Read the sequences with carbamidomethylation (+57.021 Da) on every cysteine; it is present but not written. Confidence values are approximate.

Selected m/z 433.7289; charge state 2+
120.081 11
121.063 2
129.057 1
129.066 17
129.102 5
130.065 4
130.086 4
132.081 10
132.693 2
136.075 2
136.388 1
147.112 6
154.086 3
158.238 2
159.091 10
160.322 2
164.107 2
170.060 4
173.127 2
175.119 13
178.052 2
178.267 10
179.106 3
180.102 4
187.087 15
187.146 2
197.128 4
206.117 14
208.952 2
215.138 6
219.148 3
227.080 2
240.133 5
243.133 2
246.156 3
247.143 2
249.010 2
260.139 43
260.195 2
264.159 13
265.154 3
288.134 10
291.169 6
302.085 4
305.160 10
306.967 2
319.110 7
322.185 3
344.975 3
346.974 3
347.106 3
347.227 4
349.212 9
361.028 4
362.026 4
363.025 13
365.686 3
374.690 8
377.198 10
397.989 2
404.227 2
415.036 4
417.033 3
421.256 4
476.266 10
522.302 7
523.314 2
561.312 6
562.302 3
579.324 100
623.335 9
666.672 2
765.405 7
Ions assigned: 175.119 is y(1), 322.185 is y(2), 421.256 is y(3), 522.302 is y(4), 579.324 is y(5), 765.405 is y(6), 288.134 is b(2), 305.160 is y(2)-NH3, 404.227 is y(3)-NH3, 561.312 is y(5)-H2O, 562.302 is y(5)-NH3, 374.690 is y(6)-NH3++, 260.139 is a(2), 219.148 is internal VF-CO, 247.143 is internal VF, 120.081 is immonium F, 159.091 is immonium W
ID: TWGTVFR - 99%
Elemental formula: C41H59N11O10; Monoisotopic mass: 865.4446 Da; Precursor mass error: -1.6 ppm; Share of listed intensity explained: 47%; Bonds covered: 6 of 6; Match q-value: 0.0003; Source protein: Phenylalanine-4-hydroxylase (Pah, P16331); Position in protein: 186-192

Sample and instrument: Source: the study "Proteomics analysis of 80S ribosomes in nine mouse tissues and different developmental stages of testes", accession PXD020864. The sample analysed here came from Mus musculus. Conditions of this sample: material: liver; time: adult; extract: 80S ribosome (monosome) proteins. The enzyme used for digestion was trypsin. Fragmentation was carried out by HCD, with Orbitrap Fusion Lumos as the instrument.